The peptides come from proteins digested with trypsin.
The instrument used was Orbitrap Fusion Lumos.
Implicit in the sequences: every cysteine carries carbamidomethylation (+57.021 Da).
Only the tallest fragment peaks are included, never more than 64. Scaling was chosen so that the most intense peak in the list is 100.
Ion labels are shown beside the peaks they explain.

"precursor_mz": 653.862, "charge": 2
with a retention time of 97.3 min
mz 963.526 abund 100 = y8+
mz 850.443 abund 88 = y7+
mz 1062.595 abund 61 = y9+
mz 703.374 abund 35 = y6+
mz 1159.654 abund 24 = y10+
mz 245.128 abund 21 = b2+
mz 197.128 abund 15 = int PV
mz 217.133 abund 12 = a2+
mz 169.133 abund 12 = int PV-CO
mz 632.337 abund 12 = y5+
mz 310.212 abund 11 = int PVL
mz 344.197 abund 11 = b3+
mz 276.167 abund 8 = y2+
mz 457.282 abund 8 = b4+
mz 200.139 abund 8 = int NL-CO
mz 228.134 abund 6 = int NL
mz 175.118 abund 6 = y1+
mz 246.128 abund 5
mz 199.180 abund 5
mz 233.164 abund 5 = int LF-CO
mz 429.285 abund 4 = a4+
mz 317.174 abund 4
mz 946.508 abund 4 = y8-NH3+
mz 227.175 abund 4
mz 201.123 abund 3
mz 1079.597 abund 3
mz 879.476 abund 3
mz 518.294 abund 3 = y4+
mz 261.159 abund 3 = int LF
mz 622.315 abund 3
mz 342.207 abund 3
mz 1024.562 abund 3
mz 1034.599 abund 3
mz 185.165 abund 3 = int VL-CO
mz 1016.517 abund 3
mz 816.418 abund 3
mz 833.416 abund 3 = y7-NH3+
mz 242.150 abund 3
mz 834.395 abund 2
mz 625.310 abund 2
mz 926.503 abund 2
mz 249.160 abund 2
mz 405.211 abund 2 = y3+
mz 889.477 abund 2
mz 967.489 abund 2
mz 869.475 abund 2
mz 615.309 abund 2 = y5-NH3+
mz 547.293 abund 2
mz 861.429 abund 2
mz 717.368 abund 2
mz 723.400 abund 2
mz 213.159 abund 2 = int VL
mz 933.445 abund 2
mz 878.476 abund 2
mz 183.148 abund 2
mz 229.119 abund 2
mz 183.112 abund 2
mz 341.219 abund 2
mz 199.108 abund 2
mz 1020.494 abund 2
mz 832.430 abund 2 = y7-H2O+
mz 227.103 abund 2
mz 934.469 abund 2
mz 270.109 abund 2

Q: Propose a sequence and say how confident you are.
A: FPVLFANLETR
Reliability: 99%
Other possibilities: n/a

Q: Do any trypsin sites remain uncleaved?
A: Missed cleavages: none.